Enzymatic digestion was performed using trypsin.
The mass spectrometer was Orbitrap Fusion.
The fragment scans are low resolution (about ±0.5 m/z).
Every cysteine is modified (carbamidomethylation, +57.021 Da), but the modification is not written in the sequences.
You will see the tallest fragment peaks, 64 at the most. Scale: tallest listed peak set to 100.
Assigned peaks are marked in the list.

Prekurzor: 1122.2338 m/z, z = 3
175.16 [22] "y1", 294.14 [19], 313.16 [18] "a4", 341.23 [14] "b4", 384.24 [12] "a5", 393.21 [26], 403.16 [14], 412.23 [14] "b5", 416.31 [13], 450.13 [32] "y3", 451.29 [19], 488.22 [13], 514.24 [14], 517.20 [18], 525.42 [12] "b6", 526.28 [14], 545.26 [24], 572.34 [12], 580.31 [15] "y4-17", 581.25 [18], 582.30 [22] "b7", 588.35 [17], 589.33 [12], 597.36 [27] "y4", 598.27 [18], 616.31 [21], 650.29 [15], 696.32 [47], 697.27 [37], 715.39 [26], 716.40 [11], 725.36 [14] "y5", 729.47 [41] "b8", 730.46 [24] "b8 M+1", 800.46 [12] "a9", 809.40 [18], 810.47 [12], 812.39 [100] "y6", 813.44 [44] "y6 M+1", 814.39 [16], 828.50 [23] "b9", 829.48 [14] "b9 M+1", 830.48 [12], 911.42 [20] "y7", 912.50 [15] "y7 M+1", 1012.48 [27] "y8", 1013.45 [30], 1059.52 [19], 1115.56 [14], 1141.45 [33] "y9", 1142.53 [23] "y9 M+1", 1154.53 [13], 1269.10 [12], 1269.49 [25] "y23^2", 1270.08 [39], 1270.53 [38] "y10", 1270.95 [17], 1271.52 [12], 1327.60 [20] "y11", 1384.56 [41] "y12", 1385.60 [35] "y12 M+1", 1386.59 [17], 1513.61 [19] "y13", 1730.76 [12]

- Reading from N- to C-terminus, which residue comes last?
  It is arginine (R).

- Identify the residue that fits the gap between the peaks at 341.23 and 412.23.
  Taking the difference yields 71.00, in agreement with alanine (A), residue mass 71.04.

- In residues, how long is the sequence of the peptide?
  It contains 32 residues.

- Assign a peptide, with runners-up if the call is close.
  ALVGALGFVPPVVGMDLSQEGGEETVSQFFQR [99%]

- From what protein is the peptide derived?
  Coproporphyrinogen III oxidase (Tery_2218, Q112X7), residues 124 to 155.